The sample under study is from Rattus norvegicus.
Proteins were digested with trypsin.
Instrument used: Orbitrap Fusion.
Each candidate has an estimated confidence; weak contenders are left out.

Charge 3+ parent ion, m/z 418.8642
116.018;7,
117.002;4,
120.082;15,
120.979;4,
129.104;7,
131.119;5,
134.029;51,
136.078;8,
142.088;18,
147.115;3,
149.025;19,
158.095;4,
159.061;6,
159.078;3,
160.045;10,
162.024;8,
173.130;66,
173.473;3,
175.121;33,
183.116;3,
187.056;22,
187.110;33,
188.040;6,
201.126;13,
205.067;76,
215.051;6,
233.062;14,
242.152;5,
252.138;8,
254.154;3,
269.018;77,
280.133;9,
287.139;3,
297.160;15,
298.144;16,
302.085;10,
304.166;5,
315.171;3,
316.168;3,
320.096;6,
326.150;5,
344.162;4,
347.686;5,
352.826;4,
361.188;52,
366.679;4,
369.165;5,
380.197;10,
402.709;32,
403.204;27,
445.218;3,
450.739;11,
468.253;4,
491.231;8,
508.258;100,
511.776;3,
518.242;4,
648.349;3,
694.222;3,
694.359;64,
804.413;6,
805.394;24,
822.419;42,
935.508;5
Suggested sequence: C[+58.0055]ASLQK[+58.0055]FGER
Est. probability: 55%
Not ruled out: C[+58.0055]ASIQK[+58.0055]FGER (15%)
These differ only by I and L, which have the same mass.
Interpreted peaks, assuming the first: {"120.08": "immonium F", "134.03": "a(1)", "158.10": "y(1)-NH3", "159.08": "internal AS", "173.13": "internal SL-CO", "175.12": "y(1)", "183.12": "internal SL-H2O", "201.13": "internal SL", "205.07": "a(2)", "215.05": "b(2)-H2O", "233.06": "b(2)", "242.15": "internal LQ", "287.14": "y(2)-NH3", "302.09": "b(3)-H2O", "304.17": "y(2)", "315.17": "internal QK[+58.0055]", "320.10": "b(3)", "344.16": "y(3)-NH3", "347.69": "y(5)++", "361.19": "y(3)", "402.71": "y(6)-H2O++", "403.20": "y(6)-NH3++", "468.25": "y(7)++", "491.23": "y(4)-NH3", "508.26": "y(4)", "511.78": "y(8)++", "694.36": "y(5)", "804.41": "y(6)-H2O", "805.39": "y(6)-NH3", "822.42": "y(6)", "935.51": "y(7)"}